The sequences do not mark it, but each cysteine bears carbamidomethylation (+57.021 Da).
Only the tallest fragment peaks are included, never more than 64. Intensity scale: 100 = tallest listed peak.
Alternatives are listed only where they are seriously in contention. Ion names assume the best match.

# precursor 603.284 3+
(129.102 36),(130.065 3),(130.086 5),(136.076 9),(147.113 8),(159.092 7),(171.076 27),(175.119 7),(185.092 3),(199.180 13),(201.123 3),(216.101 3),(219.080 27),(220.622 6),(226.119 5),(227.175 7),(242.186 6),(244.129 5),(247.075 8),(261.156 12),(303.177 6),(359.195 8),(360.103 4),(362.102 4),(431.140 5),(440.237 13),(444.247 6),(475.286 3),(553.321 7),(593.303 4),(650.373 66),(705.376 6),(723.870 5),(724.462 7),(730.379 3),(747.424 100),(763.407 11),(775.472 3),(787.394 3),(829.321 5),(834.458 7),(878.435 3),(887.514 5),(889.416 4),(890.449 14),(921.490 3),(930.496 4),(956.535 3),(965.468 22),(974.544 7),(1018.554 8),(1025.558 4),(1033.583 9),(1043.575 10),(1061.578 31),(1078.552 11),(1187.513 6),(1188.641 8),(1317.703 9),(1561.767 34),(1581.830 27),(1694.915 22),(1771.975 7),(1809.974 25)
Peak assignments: 147.11 y1 +K | 261.16 y2 +N | 475.29 y4 +TL | 705.38 y6 +TE | 890.45 y8 +GQ | 1018.55 y9 +K | 1317.70 y12 +DAL | 723.87 y13^2 +E | 1561.77 y14 +D | 247.08 b2 +DM | 362.10 b3 +D | 129.10 y1-18 | 130.09 y1-17 | 244.13 y2-17 | 219.08 a2
Best hit: DMDEDALKGQTETLNK [99%]
PTMs: none | Explained intensity: 24% | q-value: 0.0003 | Neutral mass: 1806.830 Da | Order not fixed by the main ion series: D1-M2, D5-L7, G9-Q10, T11-E12, T13-L14

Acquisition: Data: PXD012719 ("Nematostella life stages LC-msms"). This sample is of Nematostella vectensis origin. Cleavage enzyme: trypsin. Acquired on Q Exactive. The software merged each recognised isotope cluster into one peak at charge 1.